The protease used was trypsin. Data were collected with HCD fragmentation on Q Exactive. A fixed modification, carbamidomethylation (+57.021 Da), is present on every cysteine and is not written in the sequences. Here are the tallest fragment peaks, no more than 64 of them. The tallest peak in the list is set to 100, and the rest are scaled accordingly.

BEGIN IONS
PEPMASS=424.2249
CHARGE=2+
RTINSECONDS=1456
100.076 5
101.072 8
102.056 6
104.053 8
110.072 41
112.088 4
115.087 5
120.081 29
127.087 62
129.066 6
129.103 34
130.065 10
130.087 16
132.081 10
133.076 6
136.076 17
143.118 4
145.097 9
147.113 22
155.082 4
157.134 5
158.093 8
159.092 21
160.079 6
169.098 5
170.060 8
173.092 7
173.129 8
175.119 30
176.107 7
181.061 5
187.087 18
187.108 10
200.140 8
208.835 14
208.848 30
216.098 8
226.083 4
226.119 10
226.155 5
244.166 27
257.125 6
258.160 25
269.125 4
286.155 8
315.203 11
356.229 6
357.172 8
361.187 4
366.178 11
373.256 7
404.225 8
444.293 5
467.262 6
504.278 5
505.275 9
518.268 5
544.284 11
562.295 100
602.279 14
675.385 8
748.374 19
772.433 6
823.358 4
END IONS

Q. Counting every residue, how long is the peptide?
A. Residue count: 8.

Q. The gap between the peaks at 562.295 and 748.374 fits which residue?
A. Measured gap 186.079 versus residue mass 186.079: a match to tryptophan (W).

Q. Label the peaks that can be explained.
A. y1 175.119, y4 404.225, y5 505.275, y6 562.295, y7 748.374, b2 286.155, y1-NH3 158.093, y6-H2O 544.284, y7-NH3 2+ 366.178, a2 258.160, Imm-R-NH3 112.088, Imm-W 159.092

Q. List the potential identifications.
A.
* VWGTATGR [high]

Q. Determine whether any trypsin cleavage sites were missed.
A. None were missed.